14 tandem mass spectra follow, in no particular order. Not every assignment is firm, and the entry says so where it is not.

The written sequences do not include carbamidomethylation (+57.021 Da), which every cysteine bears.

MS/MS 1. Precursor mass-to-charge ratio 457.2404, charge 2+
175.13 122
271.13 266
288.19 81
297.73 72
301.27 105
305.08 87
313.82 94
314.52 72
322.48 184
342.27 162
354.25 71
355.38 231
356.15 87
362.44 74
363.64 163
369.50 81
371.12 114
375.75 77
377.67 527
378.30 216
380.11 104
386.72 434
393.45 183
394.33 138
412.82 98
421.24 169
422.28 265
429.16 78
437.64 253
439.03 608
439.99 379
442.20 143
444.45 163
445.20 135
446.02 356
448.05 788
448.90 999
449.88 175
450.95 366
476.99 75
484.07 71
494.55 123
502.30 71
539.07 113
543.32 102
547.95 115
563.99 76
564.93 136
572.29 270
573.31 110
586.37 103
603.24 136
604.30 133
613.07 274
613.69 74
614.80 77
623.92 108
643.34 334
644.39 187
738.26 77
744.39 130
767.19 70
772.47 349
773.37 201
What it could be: no reliable match

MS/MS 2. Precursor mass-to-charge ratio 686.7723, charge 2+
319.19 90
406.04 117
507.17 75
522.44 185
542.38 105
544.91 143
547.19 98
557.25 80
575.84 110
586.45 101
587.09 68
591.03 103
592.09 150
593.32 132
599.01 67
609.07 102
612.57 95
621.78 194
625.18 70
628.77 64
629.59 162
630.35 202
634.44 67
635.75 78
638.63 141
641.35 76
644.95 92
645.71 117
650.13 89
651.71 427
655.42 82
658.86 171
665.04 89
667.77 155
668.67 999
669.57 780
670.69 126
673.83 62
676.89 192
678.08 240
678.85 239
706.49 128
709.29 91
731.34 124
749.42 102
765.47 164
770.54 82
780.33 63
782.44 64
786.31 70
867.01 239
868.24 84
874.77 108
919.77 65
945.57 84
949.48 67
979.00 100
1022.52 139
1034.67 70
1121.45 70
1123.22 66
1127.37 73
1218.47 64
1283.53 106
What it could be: none found

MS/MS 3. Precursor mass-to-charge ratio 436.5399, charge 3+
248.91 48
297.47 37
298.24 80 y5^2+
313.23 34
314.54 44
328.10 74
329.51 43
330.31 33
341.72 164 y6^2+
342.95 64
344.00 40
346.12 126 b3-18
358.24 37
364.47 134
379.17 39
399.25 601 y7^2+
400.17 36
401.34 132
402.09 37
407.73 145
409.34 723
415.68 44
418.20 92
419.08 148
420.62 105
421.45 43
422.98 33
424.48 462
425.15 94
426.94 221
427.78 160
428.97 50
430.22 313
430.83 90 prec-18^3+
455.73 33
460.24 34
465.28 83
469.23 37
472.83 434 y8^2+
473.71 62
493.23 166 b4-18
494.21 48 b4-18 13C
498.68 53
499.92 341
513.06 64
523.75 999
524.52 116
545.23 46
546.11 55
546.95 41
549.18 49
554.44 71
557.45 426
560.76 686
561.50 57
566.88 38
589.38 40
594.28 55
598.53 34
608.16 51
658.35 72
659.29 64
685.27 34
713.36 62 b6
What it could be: {"ESM[Oxidation]FDSVIHAR": 0.90}
Error: +0.2 ppm | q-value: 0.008 | From protein: Protein arginine N-methyltransferase PRMT10 (KP509_01G072300, A0A8T2VI36) | Protein positions: 218-228

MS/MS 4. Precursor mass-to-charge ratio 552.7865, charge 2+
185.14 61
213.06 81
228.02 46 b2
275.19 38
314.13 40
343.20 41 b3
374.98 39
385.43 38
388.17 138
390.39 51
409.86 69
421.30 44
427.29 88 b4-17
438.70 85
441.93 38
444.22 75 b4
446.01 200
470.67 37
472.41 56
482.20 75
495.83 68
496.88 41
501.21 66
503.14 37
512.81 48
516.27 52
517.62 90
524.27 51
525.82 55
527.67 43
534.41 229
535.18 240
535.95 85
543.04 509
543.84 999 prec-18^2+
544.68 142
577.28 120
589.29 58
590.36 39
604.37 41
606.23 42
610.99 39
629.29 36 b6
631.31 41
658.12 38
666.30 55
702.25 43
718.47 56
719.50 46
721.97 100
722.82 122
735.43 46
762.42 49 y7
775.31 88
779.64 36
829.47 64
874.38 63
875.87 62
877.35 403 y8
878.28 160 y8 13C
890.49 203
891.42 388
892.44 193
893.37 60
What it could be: {"NIDTANTLSR": 0.75, "anything else": 0.25}

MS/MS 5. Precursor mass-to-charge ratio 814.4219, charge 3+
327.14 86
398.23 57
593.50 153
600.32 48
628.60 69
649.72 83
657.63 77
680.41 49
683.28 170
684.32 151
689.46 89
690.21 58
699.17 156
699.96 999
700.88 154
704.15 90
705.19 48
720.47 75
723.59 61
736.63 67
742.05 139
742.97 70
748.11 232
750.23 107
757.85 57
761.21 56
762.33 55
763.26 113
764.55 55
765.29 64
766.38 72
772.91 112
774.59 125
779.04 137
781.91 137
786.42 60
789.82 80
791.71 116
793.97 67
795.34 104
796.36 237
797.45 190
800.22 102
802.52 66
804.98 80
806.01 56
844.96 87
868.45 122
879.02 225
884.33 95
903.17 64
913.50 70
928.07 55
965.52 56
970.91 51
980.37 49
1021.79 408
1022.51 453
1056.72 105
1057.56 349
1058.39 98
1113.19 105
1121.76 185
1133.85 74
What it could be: unassigned

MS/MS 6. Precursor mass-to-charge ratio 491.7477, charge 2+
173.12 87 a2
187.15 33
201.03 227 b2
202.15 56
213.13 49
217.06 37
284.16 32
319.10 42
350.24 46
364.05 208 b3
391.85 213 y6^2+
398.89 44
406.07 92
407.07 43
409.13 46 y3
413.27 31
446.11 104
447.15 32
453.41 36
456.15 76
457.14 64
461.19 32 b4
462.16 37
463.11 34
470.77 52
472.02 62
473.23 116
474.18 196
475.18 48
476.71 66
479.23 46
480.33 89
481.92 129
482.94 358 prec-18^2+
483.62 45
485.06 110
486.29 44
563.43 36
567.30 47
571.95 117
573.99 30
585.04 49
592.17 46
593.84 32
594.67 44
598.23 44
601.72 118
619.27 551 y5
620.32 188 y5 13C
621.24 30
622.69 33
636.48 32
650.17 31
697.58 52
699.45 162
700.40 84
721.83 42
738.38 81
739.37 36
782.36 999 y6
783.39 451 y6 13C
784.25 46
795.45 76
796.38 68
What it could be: {"AEYPIFDK": 0.85, "anything else": 0.15}
Error: +0.1 ppm | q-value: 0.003

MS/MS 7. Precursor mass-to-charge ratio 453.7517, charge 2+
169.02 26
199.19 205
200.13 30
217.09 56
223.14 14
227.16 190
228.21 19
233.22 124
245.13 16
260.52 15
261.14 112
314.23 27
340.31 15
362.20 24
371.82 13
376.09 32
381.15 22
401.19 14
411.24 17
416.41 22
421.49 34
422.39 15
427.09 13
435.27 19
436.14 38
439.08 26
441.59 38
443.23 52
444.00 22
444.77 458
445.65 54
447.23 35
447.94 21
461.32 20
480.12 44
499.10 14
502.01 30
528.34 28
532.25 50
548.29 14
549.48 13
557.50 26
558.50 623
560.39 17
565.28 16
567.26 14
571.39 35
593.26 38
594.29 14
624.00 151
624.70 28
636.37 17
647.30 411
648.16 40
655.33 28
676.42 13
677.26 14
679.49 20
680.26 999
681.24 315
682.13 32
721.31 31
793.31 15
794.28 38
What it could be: unidentified

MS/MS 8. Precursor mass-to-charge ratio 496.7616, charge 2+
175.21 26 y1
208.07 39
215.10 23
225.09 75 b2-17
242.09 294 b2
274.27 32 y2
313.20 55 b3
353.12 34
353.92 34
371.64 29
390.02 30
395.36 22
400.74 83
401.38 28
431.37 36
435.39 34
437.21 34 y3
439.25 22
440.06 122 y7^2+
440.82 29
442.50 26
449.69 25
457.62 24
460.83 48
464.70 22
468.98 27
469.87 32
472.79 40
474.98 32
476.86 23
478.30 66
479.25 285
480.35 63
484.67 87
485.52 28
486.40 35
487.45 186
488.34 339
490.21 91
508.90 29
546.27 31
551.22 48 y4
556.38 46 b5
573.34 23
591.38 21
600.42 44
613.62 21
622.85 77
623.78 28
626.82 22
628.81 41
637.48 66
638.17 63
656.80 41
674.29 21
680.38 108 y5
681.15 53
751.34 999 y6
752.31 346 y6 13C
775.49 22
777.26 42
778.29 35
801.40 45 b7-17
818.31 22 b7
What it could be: {"LQAENYVR": 0.98}
Error: -0.0 ppm | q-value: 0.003 | From protein: NAD(P)-binding domain-containing protein (KP509_19G005700, A0A8T2SLL4) | Protein positions: 181-188

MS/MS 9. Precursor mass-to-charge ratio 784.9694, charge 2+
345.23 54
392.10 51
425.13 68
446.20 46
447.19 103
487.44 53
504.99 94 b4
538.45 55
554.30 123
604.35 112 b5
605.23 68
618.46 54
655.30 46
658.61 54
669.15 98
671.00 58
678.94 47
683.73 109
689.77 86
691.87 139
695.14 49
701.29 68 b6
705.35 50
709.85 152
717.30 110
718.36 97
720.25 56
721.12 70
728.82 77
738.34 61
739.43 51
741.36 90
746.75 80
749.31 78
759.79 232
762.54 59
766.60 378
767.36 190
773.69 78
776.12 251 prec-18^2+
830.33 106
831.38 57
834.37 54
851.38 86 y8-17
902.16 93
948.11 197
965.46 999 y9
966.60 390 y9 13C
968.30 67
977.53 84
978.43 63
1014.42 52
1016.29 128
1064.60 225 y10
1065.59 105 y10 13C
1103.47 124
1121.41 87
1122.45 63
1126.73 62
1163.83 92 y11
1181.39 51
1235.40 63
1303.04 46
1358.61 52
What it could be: {"LYEVVPPILLDLGK": 0.70, "anything else": 0.30}

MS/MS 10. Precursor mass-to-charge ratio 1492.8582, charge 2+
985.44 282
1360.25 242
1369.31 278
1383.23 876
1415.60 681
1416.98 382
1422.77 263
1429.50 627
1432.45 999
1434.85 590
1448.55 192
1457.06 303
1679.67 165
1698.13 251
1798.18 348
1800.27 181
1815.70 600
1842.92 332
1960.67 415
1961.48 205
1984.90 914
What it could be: none found

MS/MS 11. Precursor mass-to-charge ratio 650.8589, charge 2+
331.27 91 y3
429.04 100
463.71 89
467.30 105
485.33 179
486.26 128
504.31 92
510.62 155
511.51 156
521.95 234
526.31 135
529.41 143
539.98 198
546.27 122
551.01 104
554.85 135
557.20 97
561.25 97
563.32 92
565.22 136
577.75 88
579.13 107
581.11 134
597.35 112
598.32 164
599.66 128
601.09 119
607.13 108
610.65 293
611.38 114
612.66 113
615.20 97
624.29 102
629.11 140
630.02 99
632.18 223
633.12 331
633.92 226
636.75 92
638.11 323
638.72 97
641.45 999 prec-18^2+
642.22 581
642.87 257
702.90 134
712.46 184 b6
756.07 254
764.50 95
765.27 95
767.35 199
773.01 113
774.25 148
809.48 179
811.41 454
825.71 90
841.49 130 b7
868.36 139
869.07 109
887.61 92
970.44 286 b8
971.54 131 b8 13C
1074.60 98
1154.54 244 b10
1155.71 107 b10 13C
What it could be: {"AREELLEELAK": 0.75, "anything else": 0.25}

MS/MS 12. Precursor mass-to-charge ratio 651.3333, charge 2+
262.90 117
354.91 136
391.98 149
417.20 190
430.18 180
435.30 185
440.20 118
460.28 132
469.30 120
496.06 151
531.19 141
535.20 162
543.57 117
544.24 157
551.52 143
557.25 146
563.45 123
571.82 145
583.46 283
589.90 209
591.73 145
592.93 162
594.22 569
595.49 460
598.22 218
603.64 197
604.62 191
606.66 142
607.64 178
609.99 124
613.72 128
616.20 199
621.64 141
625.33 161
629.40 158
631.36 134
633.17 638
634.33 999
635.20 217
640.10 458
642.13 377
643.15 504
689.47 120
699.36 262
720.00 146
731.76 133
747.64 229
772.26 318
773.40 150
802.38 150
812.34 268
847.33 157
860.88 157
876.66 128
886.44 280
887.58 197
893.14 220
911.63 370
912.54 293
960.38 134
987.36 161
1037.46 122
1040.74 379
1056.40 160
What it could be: no peptide assigned

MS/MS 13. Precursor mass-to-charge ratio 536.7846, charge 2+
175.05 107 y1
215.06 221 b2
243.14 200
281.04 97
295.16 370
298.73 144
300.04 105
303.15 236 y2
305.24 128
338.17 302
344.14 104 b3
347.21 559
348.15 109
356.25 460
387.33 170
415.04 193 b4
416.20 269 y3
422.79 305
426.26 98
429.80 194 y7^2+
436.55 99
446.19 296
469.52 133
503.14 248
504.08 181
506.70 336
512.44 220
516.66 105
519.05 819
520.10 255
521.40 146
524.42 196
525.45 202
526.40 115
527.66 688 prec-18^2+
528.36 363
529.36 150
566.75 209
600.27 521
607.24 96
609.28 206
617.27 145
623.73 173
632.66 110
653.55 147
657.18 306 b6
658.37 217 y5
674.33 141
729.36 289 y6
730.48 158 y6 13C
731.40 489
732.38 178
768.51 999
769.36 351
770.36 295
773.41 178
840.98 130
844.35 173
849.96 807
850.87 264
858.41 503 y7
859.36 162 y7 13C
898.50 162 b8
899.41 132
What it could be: {"DVEAEILQR": 0.95}
Error: -1.3 ppm | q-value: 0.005 | From protein: Lipoxygenase (KP509_04G085100, A0A8T2UYV8) | Protein positions: 897-905

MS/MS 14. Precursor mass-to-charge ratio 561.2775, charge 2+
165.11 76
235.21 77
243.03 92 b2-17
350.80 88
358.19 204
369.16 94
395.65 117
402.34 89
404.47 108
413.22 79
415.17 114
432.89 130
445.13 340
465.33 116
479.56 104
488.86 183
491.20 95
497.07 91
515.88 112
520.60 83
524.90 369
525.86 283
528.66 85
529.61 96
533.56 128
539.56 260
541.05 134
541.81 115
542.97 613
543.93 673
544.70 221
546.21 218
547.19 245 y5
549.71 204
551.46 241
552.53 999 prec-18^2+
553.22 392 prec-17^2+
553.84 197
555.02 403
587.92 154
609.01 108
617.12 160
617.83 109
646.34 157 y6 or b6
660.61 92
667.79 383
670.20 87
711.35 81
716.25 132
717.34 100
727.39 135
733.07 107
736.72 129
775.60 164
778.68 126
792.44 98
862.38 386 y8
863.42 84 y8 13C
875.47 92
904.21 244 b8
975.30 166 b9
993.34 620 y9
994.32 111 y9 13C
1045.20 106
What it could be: {"KMSEVAEEAK": 0.75, "anything else": 0.25}

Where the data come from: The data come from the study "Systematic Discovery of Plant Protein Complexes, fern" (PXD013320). Organism: Ceratopteris richardii. Cleaved with trypsin. Instrument = Orbitrap Fusion. The fragment scans are low resolution (about ±0.5 m/z).